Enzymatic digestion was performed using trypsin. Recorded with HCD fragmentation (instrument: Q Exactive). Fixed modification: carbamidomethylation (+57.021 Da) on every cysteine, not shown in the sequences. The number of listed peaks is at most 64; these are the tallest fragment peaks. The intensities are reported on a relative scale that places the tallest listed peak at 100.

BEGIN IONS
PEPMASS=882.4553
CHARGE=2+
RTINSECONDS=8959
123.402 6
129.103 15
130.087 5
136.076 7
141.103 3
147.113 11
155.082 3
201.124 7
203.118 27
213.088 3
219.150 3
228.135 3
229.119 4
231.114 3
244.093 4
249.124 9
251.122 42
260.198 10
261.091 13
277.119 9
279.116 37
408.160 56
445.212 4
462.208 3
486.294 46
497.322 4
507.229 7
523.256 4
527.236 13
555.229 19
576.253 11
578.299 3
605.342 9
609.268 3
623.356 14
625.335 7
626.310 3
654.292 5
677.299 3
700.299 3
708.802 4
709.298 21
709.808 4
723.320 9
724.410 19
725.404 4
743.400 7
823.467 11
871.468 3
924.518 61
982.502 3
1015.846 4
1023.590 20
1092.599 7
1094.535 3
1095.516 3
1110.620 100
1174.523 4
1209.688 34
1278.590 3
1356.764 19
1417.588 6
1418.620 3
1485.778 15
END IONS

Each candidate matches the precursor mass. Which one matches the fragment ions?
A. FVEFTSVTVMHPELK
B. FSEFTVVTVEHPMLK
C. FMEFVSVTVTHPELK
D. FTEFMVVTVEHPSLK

Answer: C, FMEFVSVTVTHPELK. The b and y ion matches total 5 for A, 2 for B, 18 for C and 3 for D.

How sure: 0.99
Ion assignments: 147.113 [y1], 260.198 [y2], 486.294 [y4], 623.356 [y5], 724.410 [y6], 823.467 [y7], 924.518 [y8], 1023.590 [y9], 1110.620 [y10], 1209.688 [y11], 605.342 [y11 2+], 1356.764 [y12], 1485.778 [y13], 743.400 [y13 2+], 279.116 [b2], 408.160 [b3], 555.229 [b4], 654.292 [b5], 129.103 [y1-H2O], 130.087 [y1-NH3], 1092.599 [y10-H2O], 723.320 [b6-H2O], 251.122 [a2], 527.236 [a4], 201.124 [VT internal], 249.124 [EF-CO internal], 261.091 [ME internal], 277.119 [EF internal], 507.229 [MEFV internal]